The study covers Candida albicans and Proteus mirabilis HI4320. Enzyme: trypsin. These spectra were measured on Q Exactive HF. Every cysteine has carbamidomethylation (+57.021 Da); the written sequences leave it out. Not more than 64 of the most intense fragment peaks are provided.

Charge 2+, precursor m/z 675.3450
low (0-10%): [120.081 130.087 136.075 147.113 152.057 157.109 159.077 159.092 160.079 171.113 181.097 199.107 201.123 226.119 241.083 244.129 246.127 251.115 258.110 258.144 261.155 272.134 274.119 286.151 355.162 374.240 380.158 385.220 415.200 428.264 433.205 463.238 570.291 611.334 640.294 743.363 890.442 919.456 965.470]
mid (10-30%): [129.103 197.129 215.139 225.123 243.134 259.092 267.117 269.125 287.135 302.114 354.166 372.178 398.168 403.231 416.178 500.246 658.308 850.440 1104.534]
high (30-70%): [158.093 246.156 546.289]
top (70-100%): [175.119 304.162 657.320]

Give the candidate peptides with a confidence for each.
VERN[Deamidated]GSVFVDAR
Probability: 99%

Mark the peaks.
immonium F at 120.081, y1-H2O at 157.109, y1-NH3 at 158.093, y1 at 175.119, a2 at 201.123, int. GSV-H2O at 226.119, int. GSV at 244.129, y2 at 246.156, b3 at 385.220, b4 at 500.246, b7 at 743.363, y8 at 850.440, b8 at 890.442, y9 at 965.470, b10 at 1104.534

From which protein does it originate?
UDP-N-acetylglucosamine 1-carboxyvinyltransferase (murA, B4EXL1, Proteus mirabilis), residues 64 to 75.

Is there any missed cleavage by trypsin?
1, located after R3.

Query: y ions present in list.
y1, y2, y8 and y9.

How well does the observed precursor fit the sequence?
Error +1.4 ppm vs. calculated m/z 675.3440.